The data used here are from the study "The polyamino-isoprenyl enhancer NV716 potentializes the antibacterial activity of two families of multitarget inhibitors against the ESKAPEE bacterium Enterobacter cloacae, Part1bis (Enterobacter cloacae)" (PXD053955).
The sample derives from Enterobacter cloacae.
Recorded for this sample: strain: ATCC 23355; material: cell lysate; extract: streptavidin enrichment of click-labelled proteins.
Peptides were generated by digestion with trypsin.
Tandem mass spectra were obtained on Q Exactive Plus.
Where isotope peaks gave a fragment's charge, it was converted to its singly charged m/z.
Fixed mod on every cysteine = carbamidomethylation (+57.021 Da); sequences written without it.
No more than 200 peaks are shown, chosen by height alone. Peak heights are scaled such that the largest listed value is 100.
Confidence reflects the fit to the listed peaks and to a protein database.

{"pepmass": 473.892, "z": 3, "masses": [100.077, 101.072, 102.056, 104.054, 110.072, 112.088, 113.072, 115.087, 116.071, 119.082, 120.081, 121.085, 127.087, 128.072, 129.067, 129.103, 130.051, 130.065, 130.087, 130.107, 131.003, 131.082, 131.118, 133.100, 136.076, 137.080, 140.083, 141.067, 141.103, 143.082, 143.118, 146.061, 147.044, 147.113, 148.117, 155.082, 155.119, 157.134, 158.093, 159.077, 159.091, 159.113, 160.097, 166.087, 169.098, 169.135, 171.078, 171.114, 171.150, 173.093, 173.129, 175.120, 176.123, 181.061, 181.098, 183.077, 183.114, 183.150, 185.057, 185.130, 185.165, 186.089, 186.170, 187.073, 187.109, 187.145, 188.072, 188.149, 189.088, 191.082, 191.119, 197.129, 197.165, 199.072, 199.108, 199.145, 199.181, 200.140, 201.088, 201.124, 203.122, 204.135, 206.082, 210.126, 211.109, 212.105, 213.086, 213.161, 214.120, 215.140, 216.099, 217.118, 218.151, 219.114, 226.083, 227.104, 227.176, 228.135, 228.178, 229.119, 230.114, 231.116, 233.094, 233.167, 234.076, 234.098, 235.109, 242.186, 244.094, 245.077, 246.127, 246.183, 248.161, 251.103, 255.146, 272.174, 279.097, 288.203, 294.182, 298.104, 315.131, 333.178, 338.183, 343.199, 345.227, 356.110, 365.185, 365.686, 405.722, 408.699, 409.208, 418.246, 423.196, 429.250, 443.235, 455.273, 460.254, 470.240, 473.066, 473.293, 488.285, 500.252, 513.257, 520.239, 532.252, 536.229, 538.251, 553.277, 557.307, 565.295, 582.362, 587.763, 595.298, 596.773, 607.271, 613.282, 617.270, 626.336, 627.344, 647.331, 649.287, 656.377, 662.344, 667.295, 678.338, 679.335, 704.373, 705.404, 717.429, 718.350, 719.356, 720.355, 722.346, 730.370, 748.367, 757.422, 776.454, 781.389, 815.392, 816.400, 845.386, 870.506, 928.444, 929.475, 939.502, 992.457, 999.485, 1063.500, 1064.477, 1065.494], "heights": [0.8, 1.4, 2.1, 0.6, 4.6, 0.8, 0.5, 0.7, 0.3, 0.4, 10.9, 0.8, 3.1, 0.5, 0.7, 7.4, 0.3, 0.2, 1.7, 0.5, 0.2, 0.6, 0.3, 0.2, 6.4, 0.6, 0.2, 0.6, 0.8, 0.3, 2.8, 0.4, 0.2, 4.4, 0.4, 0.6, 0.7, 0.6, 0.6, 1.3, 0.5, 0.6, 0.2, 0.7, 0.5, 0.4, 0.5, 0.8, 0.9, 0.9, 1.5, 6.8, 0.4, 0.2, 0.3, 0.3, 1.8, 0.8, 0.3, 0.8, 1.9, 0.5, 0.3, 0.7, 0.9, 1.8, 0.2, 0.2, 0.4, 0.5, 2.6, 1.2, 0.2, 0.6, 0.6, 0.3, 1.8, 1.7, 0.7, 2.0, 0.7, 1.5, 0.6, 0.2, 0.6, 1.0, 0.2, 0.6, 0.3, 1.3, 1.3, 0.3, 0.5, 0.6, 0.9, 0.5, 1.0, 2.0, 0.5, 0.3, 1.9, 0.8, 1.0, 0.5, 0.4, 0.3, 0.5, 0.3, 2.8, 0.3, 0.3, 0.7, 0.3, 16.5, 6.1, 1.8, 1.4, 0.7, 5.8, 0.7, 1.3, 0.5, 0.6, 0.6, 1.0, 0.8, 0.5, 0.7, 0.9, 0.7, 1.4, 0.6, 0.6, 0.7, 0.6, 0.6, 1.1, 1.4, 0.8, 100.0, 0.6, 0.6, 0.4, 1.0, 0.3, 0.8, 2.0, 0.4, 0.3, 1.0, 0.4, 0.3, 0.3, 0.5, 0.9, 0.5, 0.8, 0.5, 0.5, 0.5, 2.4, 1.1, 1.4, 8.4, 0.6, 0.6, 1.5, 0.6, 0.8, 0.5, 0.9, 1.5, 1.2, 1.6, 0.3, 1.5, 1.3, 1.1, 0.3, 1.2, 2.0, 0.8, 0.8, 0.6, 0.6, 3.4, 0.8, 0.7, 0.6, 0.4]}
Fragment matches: 102.056 [Imm-E], 104.054 [Imm-M], 110.072 [Imm-H], 120.081 [Imm-F], 121.085 [Imm-F M+1], 129.103 [y1-H2O], 130.087 [y1-NH3], 147.113 [y1], 148.117 [y1 M+1], 187.109 [y2-NH3], 200.140 [a2], 204.135 [y2], 210.126 [b2-H2O], 211.109 [b2-NH3], 228.135 [b2], 315.131 [int NEA], 333.178 [y3], 365.686 [y6 2+], 423.196 [y7 2+], 470.240 [y4], 500.252 [y9-CH4SO 2+], 532.252 [y9 2+], 553.277 [y5-CH4SO], 587.763 [y10-H2O 2+], 596.773 [y10 2+], 617.270 [y5], 781.389 [y7-CH4SO], 845.386 [y7], 992.457 [y8], 1063.500 [y9]
Matches:
1. INEAFDLM[Oxidation]HEGK - confident, 99%
Chemical formula: C61H94N16O21S
Calculated monoisotopic mass: 1418.6500 Da
Neutral mass: 1418.654 Da
Stretches of unproven order: I1-N2